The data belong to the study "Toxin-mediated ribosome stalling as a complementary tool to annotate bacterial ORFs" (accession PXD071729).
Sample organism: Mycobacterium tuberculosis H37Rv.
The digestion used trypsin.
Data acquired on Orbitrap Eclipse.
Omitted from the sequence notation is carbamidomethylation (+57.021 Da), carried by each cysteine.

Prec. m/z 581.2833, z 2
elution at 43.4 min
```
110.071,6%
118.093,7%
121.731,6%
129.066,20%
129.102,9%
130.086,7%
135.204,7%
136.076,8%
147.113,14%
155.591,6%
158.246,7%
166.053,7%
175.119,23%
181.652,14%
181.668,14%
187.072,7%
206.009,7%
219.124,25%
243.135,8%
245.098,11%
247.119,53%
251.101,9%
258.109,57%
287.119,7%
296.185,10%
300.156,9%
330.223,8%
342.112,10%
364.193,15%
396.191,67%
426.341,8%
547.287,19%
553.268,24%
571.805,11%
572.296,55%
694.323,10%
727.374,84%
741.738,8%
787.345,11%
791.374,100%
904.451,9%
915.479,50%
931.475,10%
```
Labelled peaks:
| m/z | ion |
|---|---|
| 175.119 | y1 +R |
| 547.287 | y5 |
| 694.323 | y6 +M[+15.9949] |
| 791.374 | y7 +P |
| 396.191 | y7^2+ |
| 904.451 | y8 +L |
| 129.066 | b2 +AG |
| 258.109 | b3 +E |
| 727.374 | y7-CH4SO |
| 364.193 | y7-CH4SO^2+ |
| 300.156 | internal-GEL |
Top candidate: AGELPM[+15.9949]SAVDR, almost certain, 99%
Modifications: oxidation on M6 | Theoretical neutral mass: 1160.5496 Da | Share of listed intensity explained: 48% | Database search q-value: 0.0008 | Protein's organism: Mycobacterium tuberculosis | Observed mass: 1160.552 Da | Order not shown by the fragments: A1-G2, S7-D10